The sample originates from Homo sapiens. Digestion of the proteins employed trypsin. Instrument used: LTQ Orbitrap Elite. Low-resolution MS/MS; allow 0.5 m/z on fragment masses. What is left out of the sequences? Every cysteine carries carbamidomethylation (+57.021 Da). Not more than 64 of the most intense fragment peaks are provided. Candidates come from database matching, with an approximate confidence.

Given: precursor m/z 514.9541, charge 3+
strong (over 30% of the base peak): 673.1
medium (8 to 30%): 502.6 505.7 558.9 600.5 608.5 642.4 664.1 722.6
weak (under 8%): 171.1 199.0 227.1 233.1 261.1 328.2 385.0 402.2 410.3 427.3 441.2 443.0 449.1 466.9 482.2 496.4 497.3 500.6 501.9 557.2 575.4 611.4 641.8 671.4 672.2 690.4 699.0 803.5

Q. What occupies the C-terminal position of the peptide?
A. Arginine, written R.

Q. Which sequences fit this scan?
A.
* VVEVLAGHGHLYSR[+6.0201] - 99%

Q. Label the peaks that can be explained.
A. 466.9: y8++, 502.6: y9++ +A, 558.9: y10++ +L, 608.5: y11++ +V, 673.1: y12++ +E, 722.6: y13++ +V, 199.0: b2 +VV, 328.2: b3 +E, 427.3: b4 +V, 611.4: b6 +LA, 664.1: y12-H2O++, 171.1: a2

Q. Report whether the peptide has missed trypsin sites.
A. Missed sites: 0.

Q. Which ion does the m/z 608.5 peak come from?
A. The peak at m/z 608.5 is y11++: the last 11 residues (VLAGHGHLYSR), charge 2+.

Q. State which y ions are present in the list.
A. y8, y9, y10, y11, y12 and y13.

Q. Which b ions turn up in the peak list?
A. b2, b3, b4 and b6.